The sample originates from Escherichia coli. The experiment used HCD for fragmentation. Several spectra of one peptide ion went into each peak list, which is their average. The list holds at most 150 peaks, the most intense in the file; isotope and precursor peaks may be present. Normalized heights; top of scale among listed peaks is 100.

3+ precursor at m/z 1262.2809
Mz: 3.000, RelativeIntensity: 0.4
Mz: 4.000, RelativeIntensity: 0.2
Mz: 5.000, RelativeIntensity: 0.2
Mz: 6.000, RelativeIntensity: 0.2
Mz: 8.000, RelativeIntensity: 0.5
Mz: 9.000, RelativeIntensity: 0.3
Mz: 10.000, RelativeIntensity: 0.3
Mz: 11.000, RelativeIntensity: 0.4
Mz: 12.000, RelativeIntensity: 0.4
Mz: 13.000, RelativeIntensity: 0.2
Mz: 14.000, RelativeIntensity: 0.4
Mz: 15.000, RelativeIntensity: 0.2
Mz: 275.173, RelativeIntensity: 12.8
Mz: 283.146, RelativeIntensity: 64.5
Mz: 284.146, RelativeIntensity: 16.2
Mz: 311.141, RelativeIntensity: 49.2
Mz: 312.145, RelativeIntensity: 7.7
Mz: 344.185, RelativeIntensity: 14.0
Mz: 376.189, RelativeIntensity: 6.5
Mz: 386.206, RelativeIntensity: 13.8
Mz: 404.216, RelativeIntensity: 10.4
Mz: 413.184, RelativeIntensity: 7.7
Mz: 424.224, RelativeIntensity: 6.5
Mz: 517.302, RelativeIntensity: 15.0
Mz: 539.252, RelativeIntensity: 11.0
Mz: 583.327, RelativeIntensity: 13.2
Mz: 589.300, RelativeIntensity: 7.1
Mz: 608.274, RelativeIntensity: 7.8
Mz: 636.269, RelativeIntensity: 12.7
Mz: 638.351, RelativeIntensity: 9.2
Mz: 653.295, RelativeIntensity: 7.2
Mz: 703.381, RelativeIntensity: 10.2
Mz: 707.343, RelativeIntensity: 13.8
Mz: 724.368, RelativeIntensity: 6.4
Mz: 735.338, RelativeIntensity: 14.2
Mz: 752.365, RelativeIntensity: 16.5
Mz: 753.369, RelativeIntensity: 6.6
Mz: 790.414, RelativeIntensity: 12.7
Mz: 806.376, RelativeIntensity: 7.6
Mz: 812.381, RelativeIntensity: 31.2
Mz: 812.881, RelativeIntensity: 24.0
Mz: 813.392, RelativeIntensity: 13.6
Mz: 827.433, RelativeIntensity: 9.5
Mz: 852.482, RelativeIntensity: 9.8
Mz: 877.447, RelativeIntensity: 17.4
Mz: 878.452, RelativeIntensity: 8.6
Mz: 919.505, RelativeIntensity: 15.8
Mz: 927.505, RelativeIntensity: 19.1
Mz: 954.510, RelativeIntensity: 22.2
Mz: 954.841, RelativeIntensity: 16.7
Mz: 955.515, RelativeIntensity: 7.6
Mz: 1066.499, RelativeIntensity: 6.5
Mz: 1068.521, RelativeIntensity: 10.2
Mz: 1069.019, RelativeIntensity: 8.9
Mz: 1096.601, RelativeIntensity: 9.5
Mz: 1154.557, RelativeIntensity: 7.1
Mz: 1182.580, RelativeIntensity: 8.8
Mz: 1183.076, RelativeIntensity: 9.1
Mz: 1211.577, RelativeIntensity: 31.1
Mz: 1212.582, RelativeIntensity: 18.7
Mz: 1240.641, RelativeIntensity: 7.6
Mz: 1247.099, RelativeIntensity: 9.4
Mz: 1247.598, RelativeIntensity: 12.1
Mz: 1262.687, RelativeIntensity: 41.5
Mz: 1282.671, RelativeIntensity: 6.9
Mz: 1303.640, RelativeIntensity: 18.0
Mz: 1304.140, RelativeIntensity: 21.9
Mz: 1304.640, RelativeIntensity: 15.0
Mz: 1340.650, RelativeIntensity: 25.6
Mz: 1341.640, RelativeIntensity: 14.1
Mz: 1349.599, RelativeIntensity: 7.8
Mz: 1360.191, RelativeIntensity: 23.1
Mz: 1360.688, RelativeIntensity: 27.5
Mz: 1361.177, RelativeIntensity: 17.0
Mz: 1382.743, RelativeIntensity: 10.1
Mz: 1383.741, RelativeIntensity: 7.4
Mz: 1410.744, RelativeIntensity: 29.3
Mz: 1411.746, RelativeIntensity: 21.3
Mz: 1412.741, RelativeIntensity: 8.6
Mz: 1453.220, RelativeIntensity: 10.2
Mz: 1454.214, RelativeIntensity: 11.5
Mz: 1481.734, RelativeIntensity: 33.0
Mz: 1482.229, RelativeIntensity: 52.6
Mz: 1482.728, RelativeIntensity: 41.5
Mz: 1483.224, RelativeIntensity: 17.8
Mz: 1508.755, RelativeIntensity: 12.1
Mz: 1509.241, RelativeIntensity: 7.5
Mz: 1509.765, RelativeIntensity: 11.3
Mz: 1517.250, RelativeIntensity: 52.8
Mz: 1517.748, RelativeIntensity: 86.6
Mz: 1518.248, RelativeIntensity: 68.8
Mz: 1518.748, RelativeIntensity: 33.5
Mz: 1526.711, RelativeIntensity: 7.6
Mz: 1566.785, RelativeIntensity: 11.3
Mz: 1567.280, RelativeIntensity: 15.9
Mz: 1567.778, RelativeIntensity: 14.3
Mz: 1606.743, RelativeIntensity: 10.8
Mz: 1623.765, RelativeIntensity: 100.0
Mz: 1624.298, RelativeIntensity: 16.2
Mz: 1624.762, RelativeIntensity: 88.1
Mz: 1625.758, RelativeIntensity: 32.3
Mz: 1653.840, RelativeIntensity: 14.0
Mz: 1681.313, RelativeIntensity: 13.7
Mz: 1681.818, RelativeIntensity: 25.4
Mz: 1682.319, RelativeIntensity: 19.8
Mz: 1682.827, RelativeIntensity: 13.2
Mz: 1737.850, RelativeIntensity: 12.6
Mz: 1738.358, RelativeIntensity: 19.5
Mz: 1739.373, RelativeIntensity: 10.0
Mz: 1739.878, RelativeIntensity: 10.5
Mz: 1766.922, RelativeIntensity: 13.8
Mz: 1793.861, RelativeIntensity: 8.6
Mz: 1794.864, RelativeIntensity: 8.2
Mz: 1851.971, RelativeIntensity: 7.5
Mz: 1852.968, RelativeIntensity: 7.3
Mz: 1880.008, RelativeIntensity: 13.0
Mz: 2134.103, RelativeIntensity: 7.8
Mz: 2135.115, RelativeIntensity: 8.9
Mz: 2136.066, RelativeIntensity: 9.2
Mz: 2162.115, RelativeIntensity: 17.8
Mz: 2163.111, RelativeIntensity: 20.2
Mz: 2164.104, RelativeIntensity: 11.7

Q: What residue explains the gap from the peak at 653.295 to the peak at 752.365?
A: The gap amounts to 99.070; the matching residue is valine (V) at residue mass 99.068.

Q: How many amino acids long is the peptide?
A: Residue count: 32.

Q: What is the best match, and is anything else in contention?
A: {"YFLDNVAGWILELDRGEGIPWEGNYSSWLEQK": "99%"}

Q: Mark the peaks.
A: 275.173 (y2+), 283.146 (a2+), 284.146 (int. PW), 311.141 (b2+), 312.145 (b2+ iso1), 376.189 (int. FLD), 386.206 (y3-H2O+), 404.216 (y3+), 413.184 (int. PWE), 424.224 (b3+), 517.302 (y4+), 539.252 (b4+), 636.269 (b5-NH3+), 653.295 (b5+), 703.381 (y5+), 724.368 (a6+), 735.338 (b6-NH3+), 752.365 (b6+), 753.369 (b6+ iso1), 790.414 (y6+), 806.376 (b7-NH3+), 812.381 (y13++), 812.881 (y13++ iso1), 813.392 (y13++ iso2), 877.447 (y7+), 878.452 (y7+ iso1), 1066.499 (b9+), 1068.521 (y18++), 1069.019 (y18++ iso1), 1154.557 (y9+), 1182.580 (y20++), 1183.076 (y20++ iso1), 1211.577 (y10+), 1212.582 (y10+ iso1), 1247.099 (y21++), 1247.598 (y21++ iso1), 1303.640 (y22++), 1304.140 (y22++ iso1), 1304.640 (y22++ iso2), 1360.191 (y23++), 1360.688 (y23++ iso1), 1361.177 (y23++ iso2), 1453.220 (y24++), 1481.734 (y25++), 1482.229 (y25++ iso1), 1482.728 (y25++ iso2), 1483.224 (y25++ iso3), 1508.755 (y26-NH3++), 1509.241 (y26-NH3++ iso1), 1509.765 (y26-NH3++ iso2), 1517.250 (y26++), 1517.748 (y26++ iso1), 1518.248 (y26++ iso2), 1518.748 (y26++ iso3), 1526.711 (y12+), 1566.785 (y27++), 1567.280 (y27++ iso1), 1567.778 (y27++ iso2), 1606.743 (y13-NH3+), 1623.765 (y13+), 1624.762 (y13+ iso1), 1625.758 (y13+ iso2), 1681.313 (y29++), 1681.818 (y29++ iso1), 1682.319 (y29++ iso2), 1682.827 (y29++ iso3), 1737.850 (y30++), 1738.358 (y30++ iso1), 1793.861 (y15+), 1794.864 (y15+ iso1), 2134.103 (a19+), 2135.115 (a19+ iso1), 2162.115 (b19+), 2163.111 (b19+ iso1), 2164.104 (b19+ iso2)

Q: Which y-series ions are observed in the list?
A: y2, y3, y4, y5, y6, y7, y9, y10, y12, y13, y15, y18, y20, y21, y22, y23, y24, y25, y26, y27, y29 and y30.

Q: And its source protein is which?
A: Energy-dependent translational throttle protein EttA (ettA, P0A9W3), residues 220 to 251.

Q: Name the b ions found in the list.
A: b2, b3, b4, b5, b6, b9 and b19.

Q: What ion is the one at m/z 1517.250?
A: The signal at m/z 1517.250 is annotated y26++: the last 26 residues (AGWILELDRGEGIPWEGNYSSWLEQK), charge 2+.